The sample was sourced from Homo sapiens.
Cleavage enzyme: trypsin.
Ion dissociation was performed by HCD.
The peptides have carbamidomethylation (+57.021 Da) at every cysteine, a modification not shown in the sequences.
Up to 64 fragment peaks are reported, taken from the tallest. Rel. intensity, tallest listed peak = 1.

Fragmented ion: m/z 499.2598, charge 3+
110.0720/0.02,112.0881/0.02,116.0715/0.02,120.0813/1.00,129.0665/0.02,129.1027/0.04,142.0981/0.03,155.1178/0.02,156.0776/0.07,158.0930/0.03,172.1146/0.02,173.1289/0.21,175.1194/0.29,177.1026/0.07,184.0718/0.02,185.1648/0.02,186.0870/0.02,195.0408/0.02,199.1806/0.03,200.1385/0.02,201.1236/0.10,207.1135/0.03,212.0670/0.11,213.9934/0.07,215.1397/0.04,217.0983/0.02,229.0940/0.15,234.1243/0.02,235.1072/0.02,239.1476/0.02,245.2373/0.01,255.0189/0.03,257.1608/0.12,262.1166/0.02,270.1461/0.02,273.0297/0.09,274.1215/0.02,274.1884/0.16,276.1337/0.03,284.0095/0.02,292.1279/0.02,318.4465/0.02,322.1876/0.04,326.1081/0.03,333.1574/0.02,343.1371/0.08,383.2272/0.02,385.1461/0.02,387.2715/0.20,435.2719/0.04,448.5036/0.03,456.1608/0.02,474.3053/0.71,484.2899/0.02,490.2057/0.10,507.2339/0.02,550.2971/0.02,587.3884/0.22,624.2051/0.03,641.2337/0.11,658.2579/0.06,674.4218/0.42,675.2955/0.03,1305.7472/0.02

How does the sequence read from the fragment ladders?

Since the precursor at m/z 499.2598 has charge 3+, its neutral mass is 1494.758 Da.

y ions in order from the C-terminus, measured from water plus a proton (19.018):
y1 175.1194: +156.1016 = R
y2 274.1884: +99.0690 = V
y3 387.2715: +113.0831 = L/I
y4 474.3053: +87.0338 = S
y5 587.3884: +113.0831 = L/I
y6 674.4218: +87.0334 = S
From the final y ion to the full peptide (MH+): 821.34 = a gap of unknown composition

b series | from N-terminus | start H+ (1.007):
b2 229.0940: +228.0867 = perhaps M + P, or N + N (order unknown)
b3 343.1371: +114.0431 = N
b4 490.2057: +147.0686 = F

Given the precursor mass, the b ion at 490.2057 and the y ion at 674.4218 break bonds that are 332.14 apart: a gap of unknown composition

Partial sequence: <gap 228.0867>NF<gap 332.14>SLSLVR. Leu and Ile weigh the same, so both are written L.

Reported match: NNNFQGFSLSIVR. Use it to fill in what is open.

NN accounts for the 228.0867 gap (calc. 228.086).
QGF accounts for the 332.14 gap (calc. 332.148).
The whole peptide comes to 1494.758 Da, against 1494.758 measured.

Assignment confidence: 99%
Fragment ions: 112.0881 is immonium R-17 | 120.0813 is immonium F | 158.0930 is y1-17 | 173.1289 is internal-SL-28 | 175.1194 is y1 | 186.0870 is internal-QG | 201.1236 is internal-SL | 207.1135 is internal-FS-28 | 212.0670 is b2-17 | 217.0983 is internal-FS-18 | 229.0940 is b2 | 235.1072 is internal-FS | 257.1608 is y2-17 | 274.1215 is internal-GFS-18 | 274.1884 is y2 | 276.1337 is internal-FQ | 292.1279 is internal-GFS | 326.1081 is b3-17 | 333.1574 is internal-FQG | 343.1371 is b3 | 387.2715 is y3 | 474.3053 is y4 | 490.2057 is b4 | 587.3884 is y5 | 658.2579 is b6-17 | 674.4218 is y6